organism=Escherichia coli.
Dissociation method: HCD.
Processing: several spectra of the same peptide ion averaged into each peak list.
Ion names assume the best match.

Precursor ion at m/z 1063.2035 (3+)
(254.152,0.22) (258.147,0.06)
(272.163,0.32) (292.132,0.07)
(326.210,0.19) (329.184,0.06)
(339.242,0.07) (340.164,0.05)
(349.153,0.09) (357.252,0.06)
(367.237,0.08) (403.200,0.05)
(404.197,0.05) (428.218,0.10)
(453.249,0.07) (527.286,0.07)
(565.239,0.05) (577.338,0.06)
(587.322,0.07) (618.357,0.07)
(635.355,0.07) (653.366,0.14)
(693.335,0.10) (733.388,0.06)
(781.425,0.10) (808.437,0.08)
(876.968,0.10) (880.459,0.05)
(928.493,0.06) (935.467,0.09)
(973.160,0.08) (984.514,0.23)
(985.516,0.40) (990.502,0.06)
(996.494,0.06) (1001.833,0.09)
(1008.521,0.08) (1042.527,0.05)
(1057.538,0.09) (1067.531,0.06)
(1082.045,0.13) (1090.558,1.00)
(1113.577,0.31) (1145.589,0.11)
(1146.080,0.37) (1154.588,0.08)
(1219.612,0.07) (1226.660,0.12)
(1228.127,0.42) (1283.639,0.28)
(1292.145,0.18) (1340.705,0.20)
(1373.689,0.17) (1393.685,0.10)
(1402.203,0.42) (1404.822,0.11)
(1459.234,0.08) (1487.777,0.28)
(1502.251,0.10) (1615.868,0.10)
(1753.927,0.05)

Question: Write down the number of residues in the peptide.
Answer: 27 residues.

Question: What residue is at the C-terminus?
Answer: R, that is, arginine.

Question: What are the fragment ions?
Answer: 618.357 is y5+; 781.425 is y6+ +Y; 928.493 is y7+ +F; 985.516 is y8+ +G; 1113.577 is y9+ +Q; 1226.660 is y10+ +I; 1340.705 is y11+ +N; 1487.777 is y12+ +F; 1615.868 is y13+ +K; 808.437 is y13++; 876.968 is y14++ +H; 984.514 is y16++ +SQ; 1090.558 is y18++ +PD; 1154.588 is y19++ +Q; 1228.127 is y20++ +F; 1292.145 is y21++ +Q; 1373.689 is y22++ +Y; 1402.203 is y23++ +G; 1502.251 is y25++ +SL; 1001.833 is y25+++; 272.163 is b3+ +LAS; 733.388 is b7+; 880.459 is b8+ +F; 1008.521 is b9+ +Q; 1082.045 is y18-NH3++; 1145.589 is y19-H2O++; 1146.080 is y19-NH3++; 1219.612 is y20-NH3++; 1283.639 is y21-NH3++; 1393.685 is y23-NH3++; 254.152 is b3-H2O+; 367.237 is b4-H2O+; 587.322 is b6-H2O+; 990.502 is b9-H2O+; 1057.538 is p-NH3+++; 258.147 is internal SLG; 292.132 is internal YQ; 329.184 is internal ASLG; 349.153 is internal GYQ; 404.197 is internal QFQ; 565.239 is internal PDSQH; 693.335 is internal PDSQHK

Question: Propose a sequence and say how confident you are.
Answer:
  LASLGYQFQPDSQHKFNIQGFYTQTLR - 0.99